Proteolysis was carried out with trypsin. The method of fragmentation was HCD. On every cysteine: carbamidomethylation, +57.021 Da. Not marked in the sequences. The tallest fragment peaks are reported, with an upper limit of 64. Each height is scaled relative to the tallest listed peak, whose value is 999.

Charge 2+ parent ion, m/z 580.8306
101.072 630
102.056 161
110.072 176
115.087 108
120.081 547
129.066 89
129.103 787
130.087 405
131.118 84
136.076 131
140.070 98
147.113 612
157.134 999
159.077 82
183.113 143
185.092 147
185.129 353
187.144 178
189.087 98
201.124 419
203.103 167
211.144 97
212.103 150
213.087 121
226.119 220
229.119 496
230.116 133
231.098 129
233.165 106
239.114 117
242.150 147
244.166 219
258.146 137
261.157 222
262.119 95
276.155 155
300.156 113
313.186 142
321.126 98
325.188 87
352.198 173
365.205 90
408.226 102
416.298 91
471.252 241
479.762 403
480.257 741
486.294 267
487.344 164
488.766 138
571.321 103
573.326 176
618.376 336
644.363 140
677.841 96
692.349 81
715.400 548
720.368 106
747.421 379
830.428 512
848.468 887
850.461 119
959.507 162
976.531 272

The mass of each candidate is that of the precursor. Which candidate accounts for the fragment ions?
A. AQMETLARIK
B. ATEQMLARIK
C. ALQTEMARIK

C, sequence ALQTEMARIK.

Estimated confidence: 0.99
What each peak is: 101.072 = immonium Q, 102.056 = immonium E, 129.103 = y1-H2O, 130.087 = y1-NH3, 147.113 = y1, 157.134 = a2, 185.129 = b2, 313.186 = b3, 365.205 = y6-H2O 2+, 416.298 = y3, 479.762 = y8-H2O 2+, 480.257 = y8-NH3 2+, 487.344 = y4, 488.766 = y8 2+, 618.376 = y5, 747.421 = y6, 848.468 = y7, 959.507 = y8-NH3, 976.531 = y8